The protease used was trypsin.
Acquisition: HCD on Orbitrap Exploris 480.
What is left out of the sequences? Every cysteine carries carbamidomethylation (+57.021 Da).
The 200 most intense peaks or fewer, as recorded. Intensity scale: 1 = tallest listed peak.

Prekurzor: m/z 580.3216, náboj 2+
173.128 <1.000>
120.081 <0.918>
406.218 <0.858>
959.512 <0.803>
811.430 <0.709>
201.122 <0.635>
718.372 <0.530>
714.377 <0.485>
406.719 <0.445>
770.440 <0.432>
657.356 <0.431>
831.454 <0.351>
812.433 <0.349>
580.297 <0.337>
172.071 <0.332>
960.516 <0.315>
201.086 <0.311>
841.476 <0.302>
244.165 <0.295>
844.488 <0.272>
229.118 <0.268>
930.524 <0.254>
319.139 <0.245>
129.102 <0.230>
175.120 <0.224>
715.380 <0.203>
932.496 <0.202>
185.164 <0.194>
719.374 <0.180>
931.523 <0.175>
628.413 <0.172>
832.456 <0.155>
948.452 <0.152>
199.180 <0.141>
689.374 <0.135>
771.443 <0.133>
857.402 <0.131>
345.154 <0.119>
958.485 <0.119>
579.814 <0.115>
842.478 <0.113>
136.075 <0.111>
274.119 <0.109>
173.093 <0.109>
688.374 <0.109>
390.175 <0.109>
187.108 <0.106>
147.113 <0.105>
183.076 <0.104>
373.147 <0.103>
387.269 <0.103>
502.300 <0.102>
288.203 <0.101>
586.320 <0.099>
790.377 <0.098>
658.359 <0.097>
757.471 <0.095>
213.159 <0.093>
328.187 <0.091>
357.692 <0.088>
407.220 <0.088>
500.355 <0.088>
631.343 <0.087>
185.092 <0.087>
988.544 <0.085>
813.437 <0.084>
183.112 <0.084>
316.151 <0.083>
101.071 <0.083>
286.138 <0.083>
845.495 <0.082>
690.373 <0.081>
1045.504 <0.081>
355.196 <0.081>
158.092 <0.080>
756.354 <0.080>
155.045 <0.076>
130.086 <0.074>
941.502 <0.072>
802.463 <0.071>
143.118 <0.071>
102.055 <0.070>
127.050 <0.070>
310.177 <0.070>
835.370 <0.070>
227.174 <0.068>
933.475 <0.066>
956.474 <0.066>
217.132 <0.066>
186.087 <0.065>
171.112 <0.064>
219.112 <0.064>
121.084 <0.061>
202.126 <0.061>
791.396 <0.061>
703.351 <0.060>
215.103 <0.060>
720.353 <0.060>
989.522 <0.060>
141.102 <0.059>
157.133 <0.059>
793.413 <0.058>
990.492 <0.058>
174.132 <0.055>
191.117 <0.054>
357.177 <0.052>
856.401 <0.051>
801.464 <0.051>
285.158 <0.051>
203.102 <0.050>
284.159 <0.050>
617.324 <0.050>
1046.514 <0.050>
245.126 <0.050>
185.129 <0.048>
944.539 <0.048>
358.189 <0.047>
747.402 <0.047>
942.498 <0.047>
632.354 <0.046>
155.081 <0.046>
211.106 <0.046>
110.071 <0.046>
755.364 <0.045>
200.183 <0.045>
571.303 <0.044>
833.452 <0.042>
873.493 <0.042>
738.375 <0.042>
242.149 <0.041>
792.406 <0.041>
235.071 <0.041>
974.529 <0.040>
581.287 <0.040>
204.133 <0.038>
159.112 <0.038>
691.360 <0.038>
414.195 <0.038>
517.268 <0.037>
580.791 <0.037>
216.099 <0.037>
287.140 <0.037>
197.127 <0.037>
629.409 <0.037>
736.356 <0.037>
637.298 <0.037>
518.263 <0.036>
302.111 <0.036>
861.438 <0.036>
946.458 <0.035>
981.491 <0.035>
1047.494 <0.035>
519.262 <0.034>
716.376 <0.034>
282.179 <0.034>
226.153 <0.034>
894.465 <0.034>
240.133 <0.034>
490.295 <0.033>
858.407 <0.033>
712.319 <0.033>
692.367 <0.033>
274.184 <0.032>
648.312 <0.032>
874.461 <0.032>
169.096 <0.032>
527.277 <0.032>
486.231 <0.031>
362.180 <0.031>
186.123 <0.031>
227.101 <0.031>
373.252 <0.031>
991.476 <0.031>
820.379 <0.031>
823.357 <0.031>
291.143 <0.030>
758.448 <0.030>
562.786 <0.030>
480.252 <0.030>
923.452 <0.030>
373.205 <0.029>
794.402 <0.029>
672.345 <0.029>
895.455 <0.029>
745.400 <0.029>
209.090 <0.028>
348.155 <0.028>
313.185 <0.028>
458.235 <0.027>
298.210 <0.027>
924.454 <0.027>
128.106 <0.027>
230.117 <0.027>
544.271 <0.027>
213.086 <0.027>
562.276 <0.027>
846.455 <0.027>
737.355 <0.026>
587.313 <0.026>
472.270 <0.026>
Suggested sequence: SLDSEQIVIR
Confidence: 99%
Formula: C49H86N14O18
Calculated mass: 1158.6245 Da
Precursor mass error: +3.6 ppm
Share of listed intensity explained: 21%
Cleavages seen: 8 of 9
Fragment assignments: 101.071: imm(Q), 102.055: imm(E), 158.092: y1-NH3, 173.128: a2, 174.132: a2 13C, 175.120: y1, 183.112: b2-H2O, 201.122: b2, 202.126: b2 13C, 288.203: y2, 316.151: b3, 387.269: y3, 480.252: y8²⁺, 500.355: y4, 571.303: precursor-H2O²⁺, 628.413: y5, 755.364: b7-H2O, 756.354: b7-NH3, 757.471: y6, 844.488: y7, 845.495: y7 13C, 941.502: y8-H2O, 942.498: y8-H2O 13C, 959.512: y8, 960.516: y8 13C
Likely interfering peptide: EVVISEEVVR (2+, m/z 579.82): 229.118: b2, 274.184: y2, 328.187: b3, 373.252: y3, 502.300: y4, 631.343: y5, 718.372: y6, 831.454: y7, 930.524: y8